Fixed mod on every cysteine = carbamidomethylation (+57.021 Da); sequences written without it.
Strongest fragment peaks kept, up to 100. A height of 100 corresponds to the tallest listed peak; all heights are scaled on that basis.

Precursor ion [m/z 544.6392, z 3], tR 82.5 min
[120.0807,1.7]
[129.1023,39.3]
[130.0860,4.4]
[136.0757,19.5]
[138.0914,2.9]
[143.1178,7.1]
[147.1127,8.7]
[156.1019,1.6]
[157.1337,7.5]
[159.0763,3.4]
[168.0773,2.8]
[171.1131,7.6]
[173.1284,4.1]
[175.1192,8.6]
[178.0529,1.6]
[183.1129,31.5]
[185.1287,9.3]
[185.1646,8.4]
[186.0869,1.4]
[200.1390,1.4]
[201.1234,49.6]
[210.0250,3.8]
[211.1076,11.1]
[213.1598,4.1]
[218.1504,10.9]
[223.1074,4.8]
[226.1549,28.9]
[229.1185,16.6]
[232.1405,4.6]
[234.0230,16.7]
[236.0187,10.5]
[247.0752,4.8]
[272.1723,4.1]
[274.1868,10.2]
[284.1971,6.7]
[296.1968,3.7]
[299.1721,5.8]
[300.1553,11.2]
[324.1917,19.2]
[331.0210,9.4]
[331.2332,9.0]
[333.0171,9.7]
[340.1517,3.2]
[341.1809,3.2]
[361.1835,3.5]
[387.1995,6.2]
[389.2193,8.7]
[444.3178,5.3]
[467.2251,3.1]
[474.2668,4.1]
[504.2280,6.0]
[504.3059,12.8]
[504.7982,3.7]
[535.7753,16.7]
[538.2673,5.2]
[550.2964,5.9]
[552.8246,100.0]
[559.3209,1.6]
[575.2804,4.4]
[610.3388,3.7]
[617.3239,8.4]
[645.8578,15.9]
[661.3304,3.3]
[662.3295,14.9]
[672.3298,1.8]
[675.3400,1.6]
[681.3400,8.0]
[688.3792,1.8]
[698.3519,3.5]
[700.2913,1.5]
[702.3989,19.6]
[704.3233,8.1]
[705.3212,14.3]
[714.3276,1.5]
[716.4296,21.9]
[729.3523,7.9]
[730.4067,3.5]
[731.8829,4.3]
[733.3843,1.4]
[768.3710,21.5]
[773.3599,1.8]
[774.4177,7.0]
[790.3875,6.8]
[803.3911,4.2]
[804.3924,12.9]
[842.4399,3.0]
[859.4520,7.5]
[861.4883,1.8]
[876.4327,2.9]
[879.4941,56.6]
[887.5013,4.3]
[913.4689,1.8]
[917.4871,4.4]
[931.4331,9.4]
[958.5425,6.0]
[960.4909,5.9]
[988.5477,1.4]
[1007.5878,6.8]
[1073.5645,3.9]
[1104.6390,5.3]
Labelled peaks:
* 147.1127 = y1+ +K
* 218.1504 = y2+ +A
* 331.2332 = y3+ +L
* 444.3178 = y4+ +I
* 716.4296 = y7+ +GSQ
* 879.4941 = y8+ +Y
* 1007.5878 = y9+ +K
* 1104.6390 = y10+ +P
* 552.8246 = y10++
* 610.3388 = y11++ +D
* 645.8578 = y12++ +A
* 702.3989 = y13++ +L
* 229.1185 = b2+ +EV
* 129.1023 = y1-H2O+
* 130.0860 = y1-NH3+
* 200.1390 = y2-H2O+
* 861.4883 = y8-H2O+
* 211.1076 = b2-H2O+
* 324.1917 = b3-H2O+
* 201.1234 = a2+
* 157.1337 = internal LA-CO
* 185.1287 = internal LA
* 185.1646 = internal VL-CO
* 213.1598 = internal VL
* 226.1549 = internal PK
* 300.1553 = internal LAD
* 341.1809 = internal DPK
* 389.2193 = internal PKY
* 661.3304 = internal PKYGSQ
* 136.0757 = immonium Y
Leading candidate: EVLADPKYGSQILAK
Match confidence: 99%
Theoretical neutral mass: 1630.8930 Da
Protein: Small ribosomal subunit protein uS7 (rpsG, Q9HWD1)
Species: Pseudomonas aeruginosa
Further peaks fit a co-eluting peptide: GLLVEDVEGR/2 at m/z 543.79, with b2+ 171.1131, y1+ 175.1192, y2+ 232.1405, b3+ 284.1971, y3+ 361.1835, y5+ 575.2804, y6+ 704.3233, y7+ 803.3911

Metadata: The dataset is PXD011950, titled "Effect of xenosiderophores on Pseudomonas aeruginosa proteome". In terms of species, the sample is from Pseudomonas aeruginosa PAO1. Sample details: strain: PAO1; material: cell lysate; medium: iron-starvation medium. Digestion protease: trypsin. Spectra from Q Exactive.